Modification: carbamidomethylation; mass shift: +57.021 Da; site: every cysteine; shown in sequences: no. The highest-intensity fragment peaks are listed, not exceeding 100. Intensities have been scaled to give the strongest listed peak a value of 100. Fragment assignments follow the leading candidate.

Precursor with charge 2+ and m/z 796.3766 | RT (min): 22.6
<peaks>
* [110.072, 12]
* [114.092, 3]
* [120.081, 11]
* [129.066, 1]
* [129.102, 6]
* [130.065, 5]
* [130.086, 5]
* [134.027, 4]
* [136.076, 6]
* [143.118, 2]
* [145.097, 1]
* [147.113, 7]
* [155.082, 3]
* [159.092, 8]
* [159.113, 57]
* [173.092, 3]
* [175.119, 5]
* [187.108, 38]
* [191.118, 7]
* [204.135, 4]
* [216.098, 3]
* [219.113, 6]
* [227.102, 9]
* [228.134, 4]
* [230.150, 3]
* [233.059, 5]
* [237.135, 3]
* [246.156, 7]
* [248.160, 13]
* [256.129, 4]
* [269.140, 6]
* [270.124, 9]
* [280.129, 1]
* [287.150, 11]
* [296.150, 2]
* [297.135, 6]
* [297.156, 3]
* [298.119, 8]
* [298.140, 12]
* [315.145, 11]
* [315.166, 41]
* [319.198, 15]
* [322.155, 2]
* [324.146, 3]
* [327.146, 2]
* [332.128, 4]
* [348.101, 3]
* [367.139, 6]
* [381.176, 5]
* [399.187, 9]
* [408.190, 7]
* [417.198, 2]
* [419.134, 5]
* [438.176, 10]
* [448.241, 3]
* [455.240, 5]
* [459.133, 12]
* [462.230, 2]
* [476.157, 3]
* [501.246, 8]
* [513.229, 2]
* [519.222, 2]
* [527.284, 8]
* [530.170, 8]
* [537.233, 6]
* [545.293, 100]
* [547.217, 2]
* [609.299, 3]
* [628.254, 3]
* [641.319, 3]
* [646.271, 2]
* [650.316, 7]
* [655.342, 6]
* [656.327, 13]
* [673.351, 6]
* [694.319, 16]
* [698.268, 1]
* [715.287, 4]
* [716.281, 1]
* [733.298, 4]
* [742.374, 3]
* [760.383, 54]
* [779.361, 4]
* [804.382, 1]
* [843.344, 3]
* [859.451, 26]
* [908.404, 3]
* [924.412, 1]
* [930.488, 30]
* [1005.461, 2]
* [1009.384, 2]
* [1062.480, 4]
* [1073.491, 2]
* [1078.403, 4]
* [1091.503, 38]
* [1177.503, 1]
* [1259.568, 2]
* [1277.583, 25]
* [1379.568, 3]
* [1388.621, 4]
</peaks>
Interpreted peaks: nothing assigned
Potential peptides: unknown

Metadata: Source species: Homo sapiens. Recorded for this sample: material: sputum. Proteolytic enzyme: trypsin. Source instrument: Q Exactive HF.